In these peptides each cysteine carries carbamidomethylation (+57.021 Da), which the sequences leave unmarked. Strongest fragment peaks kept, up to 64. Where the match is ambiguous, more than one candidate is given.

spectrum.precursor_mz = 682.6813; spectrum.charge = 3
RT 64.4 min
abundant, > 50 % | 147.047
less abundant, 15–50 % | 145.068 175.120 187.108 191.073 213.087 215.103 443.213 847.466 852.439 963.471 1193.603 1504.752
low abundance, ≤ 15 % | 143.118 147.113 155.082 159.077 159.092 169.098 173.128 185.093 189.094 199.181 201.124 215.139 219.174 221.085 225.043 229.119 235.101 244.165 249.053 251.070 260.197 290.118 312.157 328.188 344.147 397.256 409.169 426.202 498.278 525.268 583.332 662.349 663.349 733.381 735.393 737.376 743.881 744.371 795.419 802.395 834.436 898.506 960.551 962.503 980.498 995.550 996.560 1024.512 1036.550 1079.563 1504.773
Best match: VDIDVPDVNVQGPDWHLK - 99%
Chemical formula: C92H140N24O29; Precursor mass error: +0.1 ppm; Intensity explained: 39%; Cleavages seen: 13 of 17; Protein: Neuroblast differentiation-associated protein AHNAK (AHNAK, Q09666); Location: 2876-2893; Organism: Homo sapiens
Fragment assignments:
147.113 → y1
260.197 → y2
397.256 → y3
583.332 → y4
795.419 → y6
852.439 → y7
980.498 → y8
1079.563 → y9
1193.603 → y10
1504.752 → y13
215.103 → b2
328.188 → b3
443.213 → b4
834.436 → y7-18
963.471 → y8-17
743.881 → y13-18^2
744.371 → y13-17^2
187.108 → a2
312.157 → int. DVP
344.147 → int. DID
426.202 → int. PDVN
525.268 → int. PDVNV
159.092 → W immonium

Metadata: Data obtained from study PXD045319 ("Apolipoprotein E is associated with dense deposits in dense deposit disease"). Sample origin: Homo sapiens. Sample details: material: laser-microdissected glomeruli (FFPE kidney biopsy); clinical group: C3 glomerulonephritis. Proteins were digested with trypsin.